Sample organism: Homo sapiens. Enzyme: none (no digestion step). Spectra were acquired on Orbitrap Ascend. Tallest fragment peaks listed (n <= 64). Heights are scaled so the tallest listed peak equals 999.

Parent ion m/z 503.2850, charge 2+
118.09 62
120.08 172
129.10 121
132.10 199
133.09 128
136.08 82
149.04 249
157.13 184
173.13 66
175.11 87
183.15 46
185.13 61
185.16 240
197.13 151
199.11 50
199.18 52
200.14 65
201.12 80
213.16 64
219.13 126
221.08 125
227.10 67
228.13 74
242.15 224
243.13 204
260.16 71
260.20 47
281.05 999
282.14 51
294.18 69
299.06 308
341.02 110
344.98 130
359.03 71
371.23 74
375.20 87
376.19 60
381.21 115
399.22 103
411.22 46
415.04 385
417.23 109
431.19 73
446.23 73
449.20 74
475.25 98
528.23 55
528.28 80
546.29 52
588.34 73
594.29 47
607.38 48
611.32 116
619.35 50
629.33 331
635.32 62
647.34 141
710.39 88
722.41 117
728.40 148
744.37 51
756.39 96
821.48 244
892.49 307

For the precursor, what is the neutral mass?
1004.555 Da. Working: subtract the proton mass 1.00728 from the m/z, then multiply by 2.

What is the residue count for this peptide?
Number of residues: 9.

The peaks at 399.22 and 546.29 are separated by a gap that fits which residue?
For a gap of 147.07, the match is phenylalanine (F), with residue mass 147.07.

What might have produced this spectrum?
SPLTFTVQL (confidence 99%)

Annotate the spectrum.
Imm-F	120.08
y1	132.10
y2-H2O	242.15
y2-NH3	243.13
y2	260.16
a4	371.23
b4-H2O	381.21
b4	399.22
b5-H2O	528.28
b5	546.29
a6	619.35
b6-H2O	629.33
b6	647.34
b7-H2O	728.40
y7	821.48